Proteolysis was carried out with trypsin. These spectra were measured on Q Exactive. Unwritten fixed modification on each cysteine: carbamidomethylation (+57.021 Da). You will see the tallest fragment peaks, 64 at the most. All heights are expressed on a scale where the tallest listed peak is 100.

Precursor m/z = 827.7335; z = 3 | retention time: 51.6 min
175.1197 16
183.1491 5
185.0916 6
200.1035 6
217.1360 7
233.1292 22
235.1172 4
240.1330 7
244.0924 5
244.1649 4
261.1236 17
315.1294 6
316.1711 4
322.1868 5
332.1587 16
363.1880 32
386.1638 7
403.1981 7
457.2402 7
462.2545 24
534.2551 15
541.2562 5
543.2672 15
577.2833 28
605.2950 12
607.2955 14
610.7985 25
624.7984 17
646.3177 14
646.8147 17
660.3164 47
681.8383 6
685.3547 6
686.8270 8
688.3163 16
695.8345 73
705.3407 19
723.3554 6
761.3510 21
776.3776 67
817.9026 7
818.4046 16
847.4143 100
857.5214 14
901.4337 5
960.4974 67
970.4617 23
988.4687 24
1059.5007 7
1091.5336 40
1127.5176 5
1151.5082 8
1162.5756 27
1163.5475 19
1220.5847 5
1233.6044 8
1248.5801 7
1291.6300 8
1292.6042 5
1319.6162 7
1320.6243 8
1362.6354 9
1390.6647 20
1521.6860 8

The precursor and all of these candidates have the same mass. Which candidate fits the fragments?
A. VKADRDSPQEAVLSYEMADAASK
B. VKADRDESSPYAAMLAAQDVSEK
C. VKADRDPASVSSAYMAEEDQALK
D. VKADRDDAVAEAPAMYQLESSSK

The answer is B, VKADRDESSPYAAMLAAQDVSEK.

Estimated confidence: 99%
Annotated peaks: 363.19 -> y3; 462.25 -> y4; 577.28 -> y5; 705.34 -> y6; 776.38 -> y7; 847.41 -> y8; 960.50 -> y9; 1091.53 -> y10; 1162.58 -> y11; 1233.60 -> y12; 1127.52 -> y21++; 685.35 -> b6; 901.43 -> b8; 988.47 -> b9; 543.27 -> b10++; 1248.58 -> b11; 624.80 -> b11++; 1319.62 -> b12; 660.32 -> b12++; 1390.66 -> b13; 695.83 -> b13++; 1521.69 -> b14; 761.35 -> b14++; 817.90 -> b15++; 688.32 -> y6-NH3; 970.46 -> b9-H2O; 534.26 -> b10-H2O++; 686.83 -> b13-H2O++; 1220.58 -> a11; 1291.63 -> a12; 185.09 -> internal SP; 200.10 -> internal AQ; 233.13 -> internal PY-CO; 244.09 -> internal QD; 261.12 -> internal PY; 315.13 -> internal AQD; 316.17 -> internal AML; 332.16 -> internal PYA; 386.16 -> internal AAQD; 403.20 -> internal PYAA; 1320.62 -> b12 isotope